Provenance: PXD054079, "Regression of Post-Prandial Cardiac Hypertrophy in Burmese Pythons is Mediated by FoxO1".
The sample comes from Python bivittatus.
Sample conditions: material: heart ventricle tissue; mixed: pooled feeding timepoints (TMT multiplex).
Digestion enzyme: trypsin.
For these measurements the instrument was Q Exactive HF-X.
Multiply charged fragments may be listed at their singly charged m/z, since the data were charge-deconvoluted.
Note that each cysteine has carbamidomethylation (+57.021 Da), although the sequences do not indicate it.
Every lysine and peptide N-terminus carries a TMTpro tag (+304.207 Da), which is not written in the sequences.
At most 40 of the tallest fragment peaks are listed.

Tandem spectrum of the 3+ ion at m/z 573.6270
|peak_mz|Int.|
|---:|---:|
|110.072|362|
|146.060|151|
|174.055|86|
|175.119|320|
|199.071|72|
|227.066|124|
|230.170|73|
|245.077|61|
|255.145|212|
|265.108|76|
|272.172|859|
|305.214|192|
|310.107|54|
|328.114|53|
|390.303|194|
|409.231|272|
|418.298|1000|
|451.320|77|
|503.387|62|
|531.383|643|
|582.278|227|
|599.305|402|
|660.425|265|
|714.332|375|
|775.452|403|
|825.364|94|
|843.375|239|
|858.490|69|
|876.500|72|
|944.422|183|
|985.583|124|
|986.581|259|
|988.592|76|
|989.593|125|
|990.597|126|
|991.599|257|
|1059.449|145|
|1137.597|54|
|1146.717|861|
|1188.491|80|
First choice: LIEDTEDW[+3.9949]HPR, probability 0.90
Formula: C69[13C]7H116N18[15N]2O25
Monoisotopic mass: 1717.8596 Da
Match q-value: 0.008
Protein: PDZ and LIM domain protein 5 isoform X1 (PDLIM5, A0A9F5IT30)
Protein's organism: Python bivittatus
Precursor neutral mass: 1717.859 Da
Residues whose order the peaks leave open: none
Annotated peaks:
ion	m/z
Imm-H	110.072
y_1+	175.119
int(ED-H2O)	227.066
int(ED)	245.077
y_2-NH3+	255.145
y_2+	272.172
tag ion	305.214
a_1+	390.303
y_3+	409.231
b_1+	418.298
a_2+	503.387
b_2+	531.383
y_4-NH3+	582.278
y_4+	599.305
b_3+	660.425
y_5+	714.332
b_4+	775.452
y_6-H2O+	825.364
y_6+	843.375
b_5-H2O+	858.490
b_5+	876.500
y_7+	944.422
y_8+	1059.449
y_9+	1188.491